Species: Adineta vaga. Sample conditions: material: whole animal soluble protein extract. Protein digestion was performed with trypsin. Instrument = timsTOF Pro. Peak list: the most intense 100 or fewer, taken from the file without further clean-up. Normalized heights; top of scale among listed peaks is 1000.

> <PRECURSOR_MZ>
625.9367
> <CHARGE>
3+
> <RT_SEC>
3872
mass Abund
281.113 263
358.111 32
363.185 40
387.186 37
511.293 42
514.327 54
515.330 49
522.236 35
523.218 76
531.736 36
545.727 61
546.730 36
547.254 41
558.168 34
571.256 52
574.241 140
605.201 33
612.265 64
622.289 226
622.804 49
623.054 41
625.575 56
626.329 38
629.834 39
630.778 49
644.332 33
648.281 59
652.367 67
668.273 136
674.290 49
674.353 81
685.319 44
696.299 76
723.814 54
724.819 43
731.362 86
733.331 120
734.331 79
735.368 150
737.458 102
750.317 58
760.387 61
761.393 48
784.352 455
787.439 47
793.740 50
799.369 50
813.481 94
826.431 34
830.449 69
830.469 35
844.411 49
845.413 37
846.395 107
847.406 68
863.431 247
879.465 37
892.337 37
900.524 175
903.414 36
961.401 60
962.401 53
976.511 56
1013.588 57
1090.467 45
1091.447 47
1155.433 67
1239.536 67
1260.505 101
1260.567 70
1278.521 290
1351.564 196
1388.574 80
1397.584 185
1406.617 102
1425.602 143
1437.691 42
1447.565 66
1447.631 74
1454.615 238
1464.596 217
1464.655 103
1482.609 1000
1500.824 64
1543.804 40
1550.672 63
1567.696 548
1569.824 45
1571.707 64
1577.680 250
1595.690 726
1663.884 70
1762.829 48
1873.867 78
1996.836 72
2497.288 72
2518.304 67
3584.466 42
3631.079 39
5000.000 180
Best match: KEEKESDDEMGFGLFD
Reliability: 95%
PTMs: none
Formula: C80H118N18O32S
Monoisotopic mass: 1874.7880 Da
Intensity explained: 42%
Bonds covered: 10 of 15
Residues the ladder does not order: K1-E3, K4-E5, M10-G11, F15-D16
Assigned peaks: 281.113 (y2) | 387.186 (b3) | 545.727 (b9++) | 644.332 (b5) | 731.362 (b6) | 846.395 (b7) | 847.406 (b7 iso1) | 961.401 (b8) | 962.401 (b8 iso1) | 1090.467 (b9) | 1260.505 (b11-H2O) | 1278.521 (b11) | 1425.602 (b12) | 1454.615 (a13) | 1464.596 (b13-H2O) | 1482.609 (b13) | 1567.696 (a14) | 1577.680 (b14-H2O) | 1595.690 (b14)